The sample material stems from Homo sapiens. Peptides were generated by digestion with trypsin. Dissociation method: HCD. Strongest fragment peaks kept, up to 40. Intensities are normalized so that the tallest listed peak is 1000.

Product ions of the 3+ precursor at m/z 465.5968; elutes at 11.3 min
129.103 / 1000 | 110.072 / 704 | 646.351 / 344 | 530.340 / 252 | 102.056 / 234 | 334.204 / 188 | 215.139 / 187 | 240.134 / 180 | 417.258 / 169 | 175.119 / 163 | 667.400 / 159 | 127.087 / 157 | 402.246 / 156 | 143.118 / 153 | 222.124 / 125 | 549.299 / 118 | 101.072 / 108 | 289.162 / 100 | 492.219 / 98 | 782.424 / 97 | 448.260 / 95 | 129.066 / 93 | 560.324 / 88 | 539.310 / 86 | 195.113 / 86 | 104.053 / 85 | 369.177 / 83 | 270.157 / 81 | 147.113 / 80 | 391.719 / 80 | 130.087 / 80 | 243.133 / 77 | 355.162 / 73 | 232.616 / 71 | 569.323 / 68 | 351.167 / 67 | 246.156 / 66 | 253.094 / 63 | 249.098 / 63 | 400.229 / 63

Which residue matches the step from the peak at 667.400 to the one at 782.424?
With a residue mass of 115.027, aspartate (D) matches the gap of 115.024.

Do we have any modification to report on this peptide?
No modifications to list.

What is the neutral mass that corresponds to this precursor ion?
In daltons, 1393.769, from (m/z − 1.00728) × 3.

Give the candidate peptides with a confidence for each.
EKEILDHLNRK, probability 99%

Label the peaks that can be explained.
y1-18 (129.103) | H immonium (110.072) | y4 (530.340) | a1 (102.056) | y5(2+) (334.204) | int. EI-28 (215.139) | b2-18 (240.134) | y3 (417.258) | y5 (667.400) | y6 (782.424) | y7(2+) (448.260) | y9-18(2+) (560.324) | b3-18 (369.177) | y1 (147.113) | y6(2+) (391.719) | y1-17 (130.087) | int. EI (243.133) | y9(2+) (569.323) | int. DH (253.094) | y3-17 (400.229)

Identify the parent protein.
Pleckstrin homology-like domain family B member 2 (PHLDB2, Q86SQ0), residues 643 to 653.

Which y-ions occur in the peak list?
y1, y3, y4, y5, y6, y7 and y9.